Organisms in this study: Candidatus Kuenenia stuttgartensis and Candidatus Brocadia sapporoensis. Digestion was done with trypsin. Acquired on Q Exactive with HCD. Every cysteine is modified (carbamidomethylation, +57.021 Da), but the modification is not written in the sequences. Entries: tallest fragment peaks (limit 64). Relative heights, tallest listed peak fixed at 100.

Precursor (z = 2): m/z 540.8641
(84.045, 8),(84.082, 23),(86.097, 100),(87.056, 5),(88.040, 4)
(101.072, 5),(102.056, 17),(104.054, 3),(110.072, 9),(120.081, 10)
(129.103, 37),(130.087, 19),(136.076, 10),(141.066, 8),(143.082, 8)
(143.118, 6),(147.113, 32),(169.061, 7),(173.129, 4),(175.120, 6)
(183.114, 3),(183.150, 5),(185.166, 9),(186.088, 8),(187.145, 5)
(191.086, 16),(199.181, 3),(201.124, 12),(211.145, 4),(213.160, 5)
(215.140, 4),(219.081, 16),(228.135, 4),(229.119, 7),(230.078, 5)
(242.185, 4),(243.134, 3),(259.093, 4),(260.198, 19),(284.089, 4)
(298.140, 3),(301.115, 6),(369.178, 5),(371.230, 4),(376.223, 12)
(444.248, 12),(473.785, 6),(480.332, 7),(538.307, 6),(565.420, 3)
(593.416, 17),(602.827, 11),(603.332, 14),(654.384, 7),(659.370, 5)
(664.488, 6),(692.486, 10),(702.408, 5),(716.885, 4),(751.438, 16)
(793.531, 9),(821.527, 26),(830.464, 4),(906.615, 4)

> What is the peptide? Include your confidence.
{"RLPLIVELK": 0.99}

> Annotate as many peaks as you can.
84.045 = imm(E-18), 84.082 = imm(K-17), 86.097 = imm(L/I), 102.056 = imm(E), 129.103 = y1-18, 130.087 = y1-17, 147.113 = y1, 242.185 = y2-18, 260.198 = y2, 371.230 = y3-18, 480.332 = b4, 565.420 = a5, 593.416 = b5, 664.488 = a6, 692.486 = b6, 793.531 = a7, 821.527 = b7

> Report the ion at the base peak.
m/z 86.097 corresponds to imm(L/I), i.e. the immonium ion of leucine or isoleucine.

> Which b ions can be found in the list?
b4, b5, b6 and b7.

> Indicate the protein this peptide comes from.
DUF1318 domain-containing protein (KsCSTR_46470, A0A2C9CJF3, Kuenenia stuttgartiensis), residues 39 to 47; the same sequence is also encoded elsewhere (other genes: 1).

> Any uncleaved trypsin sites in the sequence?
The count is 1, after R1.